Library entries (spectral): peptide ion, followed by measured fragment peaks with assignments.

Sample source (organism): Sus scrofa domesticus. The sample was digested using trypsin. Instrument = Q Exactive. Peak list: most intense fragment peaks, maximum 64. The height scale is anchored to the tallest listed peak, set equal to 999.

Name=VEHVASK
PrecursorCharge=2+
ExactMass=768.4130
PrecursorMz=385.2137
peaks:
101.071 53 / 102.055 203 (imm E) / 110.072 851 (imm H) / 112.087 44 / 120.081 564 / 129.066 40 / 129.093 40 / 129.102 999 (y1-H2O)
130.086 416 (y1-NH3) / 136.076 417 / 138.066 44 / 141.102 46 / 147.113 487 (y1) / 157.109 67 / 158.093 50 / 163.413 43
166.060 38 / 171.113 39 (VA internal) / 173.128 59 / 175.119 324 / 183.113 112 / 183.149 45 / 201.123 649 (a2) / 209.140 265 (HV-CO internal)
216.133 65 (y2-H2O) / 217.082 45 / 226.118 59 / 229.118 116 (b2) / 229.157 39 / 234.145 270 (y2) / 237.135 414 (HV internal) / 249.098 240 (EH-H2O internal)
254.160 59 / 267.108 199 (EH internal) / 271.159 316 (y5²⁺) / 272.171 55 / 280.140 69 / 283.143 54 / 290.162 201 / 294.180 58
305.182 300 (y3) / 308.172 40 (HVA internal) / 326.674 106 (y6-H2O²⁺) / 329.192 51 / 348.166 144 (b3-H2O) / 366.177 486 (b3) / 368.229 107 / 395.205 58 (HVAS internal)
402.963 253 / 404.250 273 (y4) / 412.255 61 / 413.212 45 / 437.210 49 / 438.235 39 / 439.237 126 / 457.251 68
458.253 178 / 465.247 41 (b4) / 540.329 39 / 541.311 245 (y5) / 568.276 42 / 621.318 50 / 655.305 254 / 670.350 212 (y6)
Probability correct: 99%

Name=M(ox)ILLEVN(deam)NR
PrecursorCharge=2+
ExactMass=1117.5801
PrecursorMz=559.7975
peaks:
101.071 77 / 102.055 73 (imm E) / 110.071 193 / 112.087 31 (imm R-NH3) / 120.081 265 / 129.102 360 / 130.032 57 / 130.086 56
136.076 227 / 141.102 78 / 143.118 79 / 147.076 55 / 147.113 125 / 157.061 124 / 157.133 31 / 169.133 229
171.077 61 / 171.113 56 / 171.149 221 / 173.128 64 / 175.071 103 / 175.119 277 (y1) / 185.164 262 / 187.107 73
187.144 50 / 189.087 57 / 197.129 71 (b2-CH4SO) / 199.144 103 / 199.180 86 / 201.123 67 / 203.066 194 / 213.160 85
233.132 692 (a2) / 244.165 144 / 261.126 234 (b2) / 268.165 92 / 270.181 32 / 272.134 72 (y2-NH3) / 284.134 152 / 286.102 68
286.177 30 / 289.161 999 (y2) / 303.178 50 / 310.211 101 (b3-CH4SO) / 339.199 32 / 374.209 180 (b3) / 391.233 75 / 395.165 57
404.187 131 (y3) / 433.216 57 / 450.246 150 / 476.264 41 / 503.257 144 (y4) / 581.286 257 / 622.331 200 / 632.300 112 (y5)
728.353 293 (y6-NH3) / 735.418 48 / 745.381 187 (y6) / 815.386 230 / 858.462 246 (y7) / 905.471 110 / 916.421 126 / 921.509 56
Probability correct: 99%

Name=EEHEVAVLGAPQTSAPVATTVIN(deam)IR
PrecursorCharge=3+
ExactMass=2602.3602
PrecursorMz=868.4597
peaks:
101.071 117 (imm Q) / 110.071 190 (imm H) / 115.087 216 / 120.081 321 / 129.102 274 / 136.076 199 / 143.118 158 / 169.134 398
171.112 91 / 173.129 85 / 175.119 199 (y1) / 197.128 259 / 198.124 80 / 199.180 82 / 201.123 98 / 207.113 80
226.118 629 (GAP internal) / 227.175 130 / 268.165 95 (APV internal) / 285.118 103 / 288.203 979 (y2) / 295.104 337 / 297.155 77 (APQ internal) / 298.176 105
309.155 178 (PQT-H2O internal) / 312.154 104 / 313.113 454 / 327.166 294 (PQT internal) / 331.124 240 / 352.162 95 / 378.177 145 / 380.192 130
396.145 84 / 396.189 80 / 398.204 207 (APQT internal) / 403.230 96 (y3) / 416.214 175 / 426.197 189 / 467.223 111 / 525.194 192 (b4)
606.250 80 (b5-H2O) / 624.260 239 (b5) / 633.319 90 / 677.288 92 (b6-H2O) / 695.297 439 (b6) / 754.502 101 / 776.347 84 (b7-H2O) / 780.387 122
794.368 409 (b7) / 817.479 122 (y7) / 881.432 205 / 888.517 250 (y8) / 907.452 218 (b8) / 964.474 277 (b9) / 994.523 93 / 1035.510 414 (b10)
1082.666 293 / 1083.661 419 / 1084.638 999 (y10) / 1095.566 227 / 1155.685 105 (y11) / 1242.709 118 (y12) / 1291.689 870 / 1343.744 97 (y13)
Probability correct: 99%